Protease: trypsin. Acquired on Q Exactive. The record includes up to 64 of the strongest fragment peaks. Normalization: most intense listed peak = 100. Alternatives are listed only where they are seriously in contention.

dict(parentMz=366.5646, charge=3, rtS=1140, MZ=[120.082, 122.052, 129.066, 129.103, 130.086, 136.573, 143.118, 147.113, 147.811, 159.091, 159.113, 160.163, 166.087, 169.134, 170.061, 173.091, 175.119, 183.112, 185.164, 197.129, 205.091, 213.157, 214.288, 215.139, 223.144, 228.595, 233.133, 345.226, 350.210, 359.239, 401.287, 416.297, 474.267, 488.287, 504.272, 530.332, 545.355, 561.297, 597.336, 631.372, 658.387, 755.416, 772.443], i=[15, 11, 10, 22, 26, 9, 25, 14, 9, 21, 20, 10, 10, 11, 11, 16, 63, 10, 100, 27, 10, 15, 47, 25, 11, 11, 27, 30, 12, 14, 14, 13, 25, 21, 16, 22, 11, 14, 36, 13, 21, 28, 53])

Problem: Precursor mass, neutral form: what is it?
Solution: Evaluating 3 × (m/z − 1.00728) gives 1096.672 Da.

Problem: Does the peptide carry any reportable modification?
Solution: No reportable modification.

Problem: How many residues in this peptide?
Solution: The peptide is 9 residues long.

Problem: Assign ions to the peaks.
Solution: 175.119 (y1 +R) | 416.297 (y3 +LK) | 772.443 (y6 +NNQ) | 213.157 (b2 +IV) | 755.416 (y6-NH3) | 185.164 (a2)

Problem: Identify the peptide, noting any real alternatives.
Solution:
  IVINNQLKR	98%

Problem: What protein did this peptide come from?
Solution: Multifunctional 2-oxoglutarate metabolism enzyme (kgd, P9WIS5), residues 143 to 151.

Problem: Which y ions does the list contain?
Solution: y1, y3 and y6.